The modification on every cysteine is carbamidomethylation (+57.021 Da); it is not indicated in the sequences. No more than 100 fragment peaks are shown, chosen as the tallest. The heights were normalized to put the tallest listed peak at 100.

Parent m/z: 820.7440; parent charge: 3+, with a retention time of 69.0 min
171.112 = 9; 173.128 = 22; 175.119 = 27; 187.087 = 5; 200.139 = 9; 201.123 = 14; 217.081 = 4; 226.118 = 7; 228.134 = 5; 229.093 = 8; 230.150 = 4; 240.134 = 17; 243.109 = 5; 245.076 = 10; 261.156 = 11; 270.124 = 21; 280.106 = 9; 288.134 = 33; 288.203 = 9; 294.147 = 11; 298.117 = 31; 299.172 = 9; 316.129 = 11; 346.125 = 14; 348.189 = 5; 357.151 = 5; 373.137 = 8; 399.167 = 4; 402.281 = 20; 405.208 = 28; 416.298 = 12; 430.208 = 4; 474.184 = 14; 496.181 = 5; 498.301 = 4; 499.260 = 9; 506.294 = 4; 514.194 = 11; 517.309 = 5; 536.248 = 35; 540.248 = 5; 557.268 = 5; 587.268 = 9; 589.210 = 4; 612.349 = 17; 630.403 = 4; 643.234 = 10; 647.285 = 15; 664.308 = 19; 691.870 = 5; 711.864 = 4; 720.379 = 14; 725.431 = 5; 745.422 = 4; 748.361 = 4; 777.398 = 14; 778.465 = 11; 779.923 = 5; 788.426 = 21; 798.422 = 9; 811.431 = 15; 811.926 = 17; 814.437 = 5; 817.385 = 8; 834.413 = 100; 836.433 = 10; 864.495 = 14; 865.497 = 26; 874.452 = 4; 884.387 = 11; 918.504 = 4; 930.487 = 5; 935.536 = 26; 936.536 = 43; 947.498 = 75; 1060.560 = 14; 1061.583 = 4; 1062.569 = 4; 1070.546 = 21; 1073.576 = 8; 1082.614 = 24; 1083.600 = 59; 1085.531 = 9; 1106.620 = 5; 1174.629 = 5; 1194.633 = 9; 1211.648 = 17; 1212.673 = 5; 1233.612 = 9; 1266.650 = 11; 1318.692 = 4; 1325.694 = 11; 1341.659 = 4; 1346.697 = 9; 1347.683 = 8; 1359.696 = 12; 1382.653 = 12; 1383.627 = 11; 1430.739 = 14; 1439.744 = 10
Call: EWTDEQLKAGQNIIGLQMGSNK (confident, 99%)
Mods: none
Theoretical neutral mass: 2459.2115 Da
Mass error: -0.5 ppm
Explained intensity: 39%
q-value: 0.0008
Taxon: Dreissena polymorpha
Residues the ladder does not order: E1-W2, T3-L7, G10-Q11, N12-I13, N21-K22
Fragment matches: 834.413 (y(8)), 947.498 (y(9)), 536.248 (y(5)), 288.134 (a(2)), 298.117 (b(2)-18), 405.208 (y(4)), 664.308 (y(6)), 647.285 (y(6)-17), 1430.739 (y(14)), 474.184 (TDEQ internal), 346.125 (TDE internal), 777.398 (y(7)), 1359.696 (y(13)), 316.129 (b(2)), 261.156 (y(2)), 1383.627 (b(12)-17), 884.387 (b(7)-18), 514.194 (b(4)-18), 643.234 (b(5)-18), 299.172 (GLQ internal), 373.137 (DEQ internal), 817.385 (y(8)-17), 779.923 (y(15)^2+), 348.189 (y(3)), 1174.629 (y(11)), 399.167 (b(3)-18), 430.208 (GLQM internal), 748.361 (b(13)-18^2+)

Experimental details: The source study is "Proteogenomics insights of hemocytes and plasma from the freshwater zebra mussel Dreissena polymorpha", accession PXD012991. Species sampled: Dreissena polymorpha. Digest: trypsin. Analysis was carried out on Q Exactive.